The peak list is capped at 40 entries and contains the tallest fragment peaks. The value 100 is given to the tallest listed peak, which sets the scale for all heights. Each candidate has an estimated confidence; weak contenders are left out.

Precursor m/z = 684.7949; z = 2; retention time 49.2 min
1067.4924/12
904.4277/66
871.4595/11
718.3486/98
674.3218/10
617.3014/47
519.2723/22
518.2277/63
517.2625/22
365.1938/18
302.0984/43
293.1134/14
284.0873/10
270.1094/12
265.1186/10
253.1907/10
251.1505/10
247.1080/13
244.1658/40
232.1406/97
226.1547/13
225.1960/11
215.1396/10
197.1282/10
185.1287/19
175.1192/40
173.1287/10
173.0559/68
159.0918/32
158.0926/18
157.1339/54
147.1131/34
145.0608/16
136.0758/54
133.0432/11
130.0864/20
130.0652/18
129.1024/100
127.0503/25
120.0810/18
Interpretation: GDEYWTVGNDGR (prob. 99%)
PTMs: none
Elemental formula: C58H81N17O22
Calculated mass: 1367.5742 Da
Bonds covered: 8 of 11
From protein: Lipoprotein, putative (TDE_1246, Q73NA9)
Ions assigned: 136.0758: Y immonium, 145.0608: a2, 158.0926: y1-NH3, 159.0918: W immonium, 173.0559: b2, 175.1192: y1, 232.1406: y2, 265.1186: internal EY-CO, 284.0873: b3-H2O, 293.1134: internal EY, 302.0984: b3, 518.2277: y5, 617.3014: y6, 718.3486: y7, 904.4277: y8, 1067.4924: y9

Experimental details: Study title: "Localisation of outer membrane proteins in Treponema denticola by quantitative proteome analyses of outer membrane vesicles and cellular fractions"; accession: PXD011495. Taxonomy: Treponema denticola ATCC 35405. enzyme=trypsin. The instrument in this experiment was Q Exactive; ions were fragmented by HCD.